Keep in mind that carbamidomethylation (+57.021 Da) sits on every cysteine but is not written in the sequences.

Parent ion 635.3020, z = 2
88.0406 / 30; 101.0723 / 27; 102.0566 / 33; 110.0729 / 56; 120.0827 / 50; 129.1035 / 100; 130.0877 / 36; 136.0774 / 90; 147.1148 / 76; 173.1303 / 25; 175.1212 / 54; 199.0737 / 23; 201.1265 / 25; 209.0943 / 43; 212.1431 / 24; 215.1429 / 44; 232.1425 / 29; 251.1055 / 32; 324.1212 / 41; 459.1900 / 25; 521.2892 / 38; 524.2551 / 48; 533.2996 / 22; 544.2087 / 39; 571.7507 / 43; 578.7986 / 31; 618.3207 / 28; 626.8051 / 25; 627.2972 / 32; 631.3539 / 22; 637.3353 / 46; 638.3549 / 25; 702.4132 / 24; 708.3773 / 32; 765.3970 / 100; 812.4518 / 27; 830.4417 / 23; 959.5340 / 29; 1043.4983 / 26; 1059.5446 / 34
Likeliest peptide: EPDYGALYEGR (99%)
Modifications: none
Calculated mass: 1268.5673 Da
Explained intensity: 39%
Cleavages seen: 7 of 10
Protein match: 1-phosphatidylinositol 4,5-bisphosphate phosphodiesterase gamma-1 (PLCG1, P19174)
Location: 768-778
Neutral mass: 1268.589 Da
Residues whose order the peaks leave open: E1-P2, D3-Y4, Y8-E9
Annotated peaks: [(88.0406, "immonium D"), (102.0566, "a1+"), (136.0774, "immonium Y"), (175.1212, "y1+"), (209.0943, "b2-H2O+"), (232.1425, "y2+"), (324.1212, "b3-H2O+"), (524.2551, "y4+"), (544.2087, "b5-H2O+"), (637.3353, "y5+"), (708.3773, "y6+"), (765.3970, "y7+"), (1043.4983, "y9+")]

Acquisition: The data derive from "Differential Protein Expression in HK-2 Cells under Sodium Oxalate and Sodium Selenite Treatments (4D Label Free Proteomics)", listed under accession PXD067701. organism=Homo sapiens. Sample conditions: strain: HK-2; material: cells; treatment: sodium oxalate. The proteins underwent trypsin digestion. Data were collected with HCD fragmentation on Q Exactive.